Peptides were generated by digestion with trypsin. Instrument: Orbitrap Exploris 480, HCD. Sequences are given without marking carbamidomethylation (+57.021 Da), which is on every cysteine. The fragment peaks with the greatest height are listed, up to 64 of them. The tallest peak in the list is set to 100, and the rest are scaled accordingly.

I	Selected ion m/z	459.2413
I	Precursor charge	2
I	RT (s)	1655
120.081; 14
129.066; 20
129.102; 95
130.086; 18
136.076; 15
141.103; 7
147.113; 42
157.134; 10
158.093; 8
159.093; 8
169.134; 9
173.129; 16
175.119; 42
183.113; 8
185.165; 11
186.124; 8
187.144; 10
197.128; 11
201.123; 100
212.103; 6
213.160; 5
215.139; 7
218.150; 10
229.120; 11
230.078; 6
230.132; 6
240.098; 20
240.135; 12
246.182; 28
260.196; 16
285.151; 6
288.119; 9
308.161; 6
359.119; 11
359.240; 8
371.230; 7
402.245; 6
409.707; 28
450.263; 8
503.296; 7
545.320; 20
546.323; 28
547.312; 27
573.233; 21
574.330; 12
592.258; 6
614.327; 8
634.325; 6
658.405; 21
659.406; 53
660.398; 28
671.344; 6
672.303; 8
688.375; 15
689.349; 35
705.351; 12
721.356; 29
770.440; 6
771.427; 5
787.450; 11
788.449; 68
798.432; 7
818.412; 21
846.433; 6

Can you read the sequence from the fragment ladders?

Converting the precursor at m/z 459.2413 (2+) to neutral mass gives 916.468 Da.

Beginning at water plus a proton (19.018), read the y ions from the C-terminus:
y1 147.113: +128.095 = K
y2 246.182: +99.069 = V
y ion 634.325: +388.143 = a gap of unknown composition
y ion 721.356: +87.031 = S
y ion 818.412: +97.056 = P
Intact peptide (MH+) less the final y ion: 99.06 = V

From the N-terminus, the b series, with one proton (1.007) as its origin:
b2 197.128: +196.121 = a gap that may be P + V (this step gives no order)
b ion 672.303: +475.175 = a gap of unknown composition
How far from the last b ion to MH+ minus water? 227.16 = a gap that may be K + V (this step gives no order)

These singly charged ions give only part of the sequence: VPS{388.143}VK.

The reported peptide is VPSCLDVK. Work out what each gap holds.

C[+57.0215]LD weighs 388.142, for the gap of 388.143.
The peptide's calculated mass is 916.469 Da.

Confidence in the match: firm, 98%
Peak identities:
ion	m/z
y1-H2O+	129.102
y1-NH3+	130.086
y1+	147.113
a2+	169.134
b2+	197.128
y2+	246.182
y7++	409.707
y5+	634.325
b6+	672.303
y6+	721.356
y7+	818.412
Probably co-isolated: KEIWLAR/2 at m/z 458.27, with y1+ 175.119, y3+ 359.240, b3+ 371.230, y4+ 545.320, y5+ 658.405, y6+ 787.450